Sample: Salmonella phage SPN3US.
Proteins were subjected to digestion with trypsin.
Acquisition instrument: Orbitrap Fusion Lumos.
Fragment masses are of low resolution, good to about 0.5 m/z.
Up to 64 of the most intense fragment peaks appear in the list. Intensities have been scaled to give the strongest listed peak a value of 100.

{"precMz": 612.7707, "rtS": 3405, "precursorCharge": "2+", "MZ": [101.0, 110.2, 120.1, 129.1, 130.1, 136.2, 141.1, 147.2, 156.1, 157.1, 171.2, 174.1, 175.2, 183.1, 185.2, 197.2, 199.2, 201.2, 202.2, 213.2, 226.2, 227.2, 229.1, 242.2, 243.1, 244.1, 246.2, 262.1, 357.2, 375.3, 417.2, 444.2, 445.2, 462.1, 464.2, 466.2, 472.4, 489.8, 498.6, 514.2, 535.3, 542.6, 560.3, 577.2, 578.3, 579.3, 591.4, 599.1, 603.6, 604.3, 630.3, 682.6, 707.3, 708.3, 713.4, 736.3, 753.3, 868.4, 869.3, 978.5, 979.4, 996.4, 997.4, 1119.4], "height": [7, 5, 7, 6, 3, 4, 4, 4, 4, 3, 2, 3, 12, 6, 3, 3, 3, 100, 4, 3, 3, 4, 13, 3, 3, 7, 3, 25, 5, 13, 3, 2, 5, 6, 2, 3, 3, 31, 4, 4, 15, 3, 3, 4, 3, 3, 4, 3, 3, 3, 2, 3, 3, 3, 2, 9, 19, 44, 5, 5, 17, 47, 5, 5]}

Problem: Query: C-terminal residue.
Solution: The residue is arginine (R).

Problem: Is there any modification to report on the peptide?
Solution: Yes, the peptide has dioxidation on W5 and carbamidomethylation on C6.

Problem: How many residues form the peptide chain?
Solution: Its length is 9 residues.

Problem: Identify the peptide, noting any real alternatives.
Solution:
- DIQDW(+31.99)C(+57.02)ISR 90%

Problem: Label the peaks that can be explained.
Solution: 175.2 y(1); 201.2 a(2); 229.1 b(2); 244.1 y(2)-H2O; 262.1 y(2); 357.2 b(3); 375.3 y(3); 444.2 a(4); 489.8 y(7)-H2O^2; 535.3 y(4); 736.3 y(5)-NH3; 753.3 y(5); 868.4 y(6); 869.3 y(6) 13C; 978.5 y(7)-H2O; 979.4 y(7)-NH3; 996.4 y(7); 997.4 y(7) 13C

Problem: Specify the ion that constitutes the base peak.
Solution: The peak at m/z 201.2 belongs to a(2), i.e. the first 2 residues (DI), charge 1+, minus CO.

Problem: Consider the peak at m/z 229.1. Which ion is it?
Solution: The peak at m/z 229.1 is assigned to b(2), which represents the first 2 residues (DI), charge 1+.

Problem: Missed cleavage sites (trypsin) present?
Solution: None were missed.